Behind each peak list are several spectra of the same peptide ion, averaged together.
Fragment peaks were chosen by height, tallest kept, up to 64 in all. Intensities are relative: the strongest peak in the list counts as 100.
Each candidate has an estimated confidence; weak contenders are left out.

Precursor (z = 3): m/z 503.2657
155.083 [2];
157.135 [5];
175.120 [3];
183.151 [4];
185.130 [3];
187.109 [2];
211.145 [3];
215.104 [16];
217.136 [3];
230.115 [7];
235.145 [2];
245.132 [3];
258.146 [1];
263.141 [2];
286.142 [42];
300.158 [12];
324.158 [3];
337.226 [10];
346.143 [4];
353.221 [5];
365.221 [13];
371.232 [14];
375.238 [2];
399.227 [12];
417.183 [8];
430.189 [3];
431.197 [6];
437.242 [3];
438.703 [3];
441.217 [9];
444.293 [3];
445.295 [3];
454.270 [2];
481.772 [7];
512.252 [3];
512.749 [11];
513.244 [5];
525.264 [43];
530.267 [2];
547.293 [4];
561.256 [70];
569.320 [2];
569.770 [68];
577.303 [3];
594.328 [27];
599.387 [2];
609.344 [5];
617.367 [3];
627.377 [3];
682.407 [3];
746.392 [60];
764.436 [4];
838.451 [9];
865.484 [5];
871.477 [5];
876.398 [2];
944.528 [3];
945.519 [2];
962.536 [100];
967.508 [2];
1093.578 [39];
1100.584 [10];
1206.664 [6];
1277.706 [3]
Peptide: VDAIM(ox)PTFIETVR (0.99)
Modified residues: oxidation on M5
Molecular formula: C67H110N16O21S
Monoisotopic mass: 1506.7752 Da
Matched intensity: 32%
Protein: Esterase YpfH (ypfH, P76561)
Protein positions: 80-92
Protein's organism: Escherichia coli
Annotation: 962.536 -> y8 | 286.142 -> b3 | 215.104 -> b2 | 371.232 -> a4 | 399.227 -> b4 | 300.158 -> internal DAI | 481.772 -> y8^2 | 865.484 -> y7 | 346.143 -> internal M(ox)PT | 764.436 -> y6 | 617.367 -> y5 | 944.528 -> y8-18 | 175.120 -> y1 | 945.519 -> y8-17 | 375.238 -> y3 | 187.109 -> a2 | 258.146 -> a3

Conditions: Species of origin: Escherichia coli. Frag. method: HCD.